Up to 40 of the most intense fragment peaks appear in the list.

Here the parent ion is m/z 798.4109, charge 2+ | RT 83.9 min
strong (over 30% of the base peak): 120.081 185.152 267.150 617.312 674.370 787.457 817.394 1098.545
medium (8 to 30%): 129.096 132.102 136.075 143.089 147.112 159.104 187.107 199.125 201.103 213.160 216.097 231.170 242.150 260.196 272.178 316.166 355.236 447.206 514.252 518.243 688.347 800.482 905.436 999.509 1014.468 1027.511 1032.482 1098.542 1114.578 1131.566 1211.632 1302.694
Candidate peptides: {"W[Oxidation]IMAVAESQVFSVL": "65%", "WIM[Oxidation]AVAESQVFSVL": "35%"}
These differ only in where the modification sits.
Measured neutral mass: 1594.807 Da
Peak identities (first sequence): 132.102 -> y1; 231.170 -> y2; 316.166 -> b2; 447.206 -> b3; 518.243 -> b4; 617.312 -> b5; 688.347 -> b6; 817.394 -> b7; 1032.482 -> b9; 213.160 -> y2-18; 1014.468 -> b9-18; 242.150 -> AVA internal; 120.081 -> imm F

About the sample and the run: Protease used: trypsin.